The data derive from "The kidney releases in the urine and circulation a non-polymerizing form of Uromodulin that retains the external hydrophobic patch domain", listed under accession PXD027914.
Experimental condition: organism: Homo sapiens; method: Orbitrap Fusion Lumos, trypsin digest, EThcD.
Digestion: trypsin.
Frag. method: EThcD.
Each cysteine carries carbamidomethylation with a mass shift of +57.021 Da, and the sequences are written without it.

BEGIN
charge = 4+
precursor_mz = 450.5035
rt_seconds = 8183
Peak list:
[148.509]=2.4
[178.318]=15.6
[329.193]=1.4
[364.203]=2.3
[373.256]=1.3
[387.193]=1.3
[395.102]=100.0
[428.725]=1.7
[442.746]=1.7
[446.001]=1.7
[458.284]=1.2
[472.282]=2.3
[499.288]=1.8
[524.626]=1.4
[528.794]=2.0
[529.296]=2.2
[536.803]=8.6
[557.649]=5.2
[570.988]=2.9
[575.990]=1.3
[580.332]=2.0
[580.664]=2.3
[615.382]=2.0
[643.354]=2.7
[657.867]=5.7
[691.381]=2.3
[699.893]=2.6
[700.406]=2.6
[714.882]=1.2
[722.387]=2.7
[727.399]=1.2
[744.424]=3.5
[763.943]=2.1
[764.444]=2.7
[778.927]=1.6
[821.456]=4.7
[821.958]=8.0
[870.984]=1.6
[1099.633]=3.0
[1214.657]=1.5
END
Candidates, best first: {"GAVKELEELLDALKDR": "99%"}
Chemical formula: C78H135N21O27
Monoisotopic mass: 1797.9836 Da
Mass error: +0.7 ppm
Matched intensity: 35%
Cleavages seen: 14 of 15
Ion assignments:
| m/z | ion |
|---|---|
| 472.282 | y8++ |
| 536.803 | y9++ |
| 657.867 | y11++ |
| 722.387 | y12++ |
| 524.626 | y13+++ |
| 557.649 | y14+++ |
| 528.794 | z9++ |
| 575.990 | z15+++ |
| 727.399 | b7 |
| 364.203 | b7++ |
| 428.725 | b8++ |
| 691.381 | b13++ |
| 373.256 | c4 |
| 615.382 | c6 |
| 744.424 | c7 |
| 1099.633 | c10 |
| 1214.657 | c11 |
| 643.354 | c12++ |
| 699.893 | c13++ |
| 763.943 | c14++ |
| 821.456 | c15++ |
| 446.001 | precursor-H2O++++ |
| 529.296 | z9++ M+1 |
| 764.444 | c14++ M+1 |
| 821.958 | c15++ M+1 |